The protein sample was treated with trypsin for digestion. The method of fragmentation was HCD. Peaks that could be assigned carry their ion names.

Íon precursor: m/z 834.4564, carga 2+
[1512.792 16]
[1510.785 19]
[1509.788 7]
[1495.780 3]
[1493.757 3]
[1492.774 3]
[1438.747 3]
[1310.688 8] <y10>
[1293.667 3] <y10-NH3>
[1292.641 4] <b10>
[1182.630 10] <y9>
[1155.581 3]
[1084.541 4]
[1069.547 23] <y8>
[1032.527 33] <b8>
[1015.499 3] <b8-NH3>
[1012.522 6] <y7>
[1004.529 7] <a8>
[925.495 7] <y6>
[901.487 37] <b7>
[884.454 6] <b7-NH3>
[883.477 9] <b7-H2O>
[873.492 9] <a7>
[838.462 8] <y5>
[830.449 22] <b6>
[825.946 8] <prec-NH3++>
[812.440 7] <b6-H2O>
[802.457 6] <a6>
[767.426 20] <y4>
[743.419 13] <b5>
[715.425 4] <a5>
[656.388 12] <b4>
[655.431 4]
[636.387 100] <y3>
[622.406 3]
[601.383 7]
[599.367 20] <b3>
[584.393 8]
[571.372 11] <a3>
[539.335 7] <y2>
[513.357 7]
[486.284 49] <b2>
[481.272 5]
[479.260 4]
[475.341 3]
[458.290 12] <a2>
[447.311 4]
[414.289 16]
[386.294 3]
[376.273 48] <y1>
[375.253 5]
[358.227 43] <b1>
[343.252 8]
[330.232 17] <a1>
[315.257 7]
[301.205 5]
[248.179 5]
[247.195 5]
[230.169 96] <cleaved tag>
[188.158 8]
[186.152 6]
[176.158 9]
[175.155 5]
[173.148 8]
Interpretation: [TMT6plex]-QQIGSSAMPYK[TMT6plex] - 99%
PTMs: a TMT 6/10/11-plex tag on the N-terminus and a TMT 6/10/11-plex tag on K11
Formula: C68[13C]8H124N16[15N]2O21S
Error: -8.1 ppm
Share of listed intensity explained: 77%
Cleavages seen: 10 of 10
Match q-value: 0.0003